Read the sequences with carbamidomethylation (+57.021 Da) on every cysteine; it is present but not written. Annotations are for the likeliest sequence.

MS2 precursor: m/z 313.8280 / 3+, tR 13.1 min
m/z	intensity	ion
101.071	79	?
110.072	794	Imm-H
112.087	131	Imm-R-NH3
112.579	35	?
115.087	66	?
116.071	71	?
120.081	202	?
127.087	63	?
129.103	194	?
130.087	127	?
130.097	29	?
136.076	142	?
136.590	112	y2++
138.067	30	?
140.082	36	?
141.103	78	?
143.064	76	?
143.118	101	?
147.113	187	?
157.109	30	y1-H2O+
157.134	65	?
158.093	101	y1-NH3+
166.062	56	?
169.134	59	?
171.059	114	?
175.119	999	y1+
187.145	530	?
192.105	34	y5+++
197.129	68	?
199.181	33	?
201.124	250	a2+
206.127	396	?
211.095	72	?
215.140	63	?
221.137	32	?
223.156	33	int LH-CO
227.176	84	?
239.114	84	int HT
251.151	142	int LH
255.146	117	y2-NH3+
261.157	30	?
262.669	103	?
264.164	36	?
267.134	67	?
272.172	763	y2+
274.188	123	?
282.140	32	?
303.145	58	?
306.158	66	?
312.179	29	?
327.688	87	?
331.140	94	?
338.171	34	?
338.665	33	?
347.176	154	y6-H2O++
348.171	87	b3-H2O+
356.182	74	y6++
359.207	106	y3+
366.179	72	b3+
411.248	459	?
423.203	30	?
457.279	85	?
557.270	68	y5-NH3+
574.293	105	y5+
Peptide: DLHTNSPR (confidence 95%)
Mods: none
Matched intensity: 49%
Bonds covered: 5 of 7
Protein's organism: Homo sapiens

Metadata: Sample source (organism): Homo sapiens. The sample: method: Q Exactive, LC-MS/MS. The peptides come from proteins digested with trypsin. The method of fragmentation was HCD.